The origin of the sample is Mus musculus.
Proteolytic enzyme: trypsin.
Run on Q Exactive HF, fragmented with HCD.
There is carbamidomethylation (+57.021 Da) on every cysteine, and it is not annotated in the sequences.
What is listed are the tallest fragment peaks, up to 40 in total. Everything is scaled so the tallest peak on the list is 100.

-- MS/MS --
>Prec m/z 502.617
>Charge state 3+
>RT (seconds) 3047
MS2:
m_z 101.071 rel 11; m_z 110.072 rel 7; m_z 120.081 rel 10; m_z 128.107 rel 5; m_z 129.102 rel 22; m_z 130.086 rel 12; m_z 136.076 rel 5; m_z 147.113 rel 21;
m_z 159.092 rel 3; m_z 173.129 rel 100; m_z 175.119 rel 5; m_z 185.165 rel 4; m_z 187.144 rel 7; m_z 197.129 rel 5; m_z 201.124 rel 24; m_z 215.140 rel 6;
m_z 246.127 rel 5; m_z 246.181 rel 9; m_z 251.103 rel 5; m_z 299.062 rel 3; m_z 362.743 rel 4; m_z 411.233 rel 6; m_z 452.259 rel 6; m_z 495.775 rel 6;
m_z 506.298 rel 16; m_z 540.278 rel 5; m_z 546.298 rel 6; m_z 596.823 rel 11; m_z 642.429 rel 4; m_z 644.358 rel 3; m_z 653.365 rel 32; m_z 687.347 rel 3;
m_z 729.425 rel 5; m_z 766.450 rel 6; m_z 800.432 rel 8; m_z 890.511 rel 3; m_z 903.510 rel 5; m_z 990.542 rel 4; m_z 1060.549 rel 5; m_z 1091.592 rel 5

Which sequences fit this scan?
TVLTTSHLFPYVK 0.99

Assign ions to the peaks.
110.072 = Imm-H | 120.081 = Imm-F | 129.102 = y1-H2O | 130.086 = y1-NH3 | 136.076 = Imm-Y | 147.113 = y1 | 173.129 = a2 | 187.144 = int. LT-CO | 197.129 = int. LT-H2O | 201.124 = b2 | 215.140 = int. LT | 246.181 = y2 | 452.259 = y7(2+) | 495.775 = y8(2+) | 506.298 = y4 | 546.298 = y9(2+) | 596.823 = y10(2+) | 644.358 = y11-H2O(2+) | 653.365 = y5 | 766.450 = y6 | 903.510 = y7 | 990.542 = y8 | 1091.592 = y9

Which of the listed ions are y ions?
y1, y2, y4, y5, y6, y7, y8, y9 and y10.

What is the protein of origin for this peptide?
Dedicator of cytokinesis protein 10 (Dock10, Q8BZN6), residues 2001 to 2013.

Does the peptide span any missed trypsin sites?
The peptide contains none.

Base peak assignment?
Identity of m/z 173.129: a2 - the first 2 residues (TV), charge 1+, minus CO.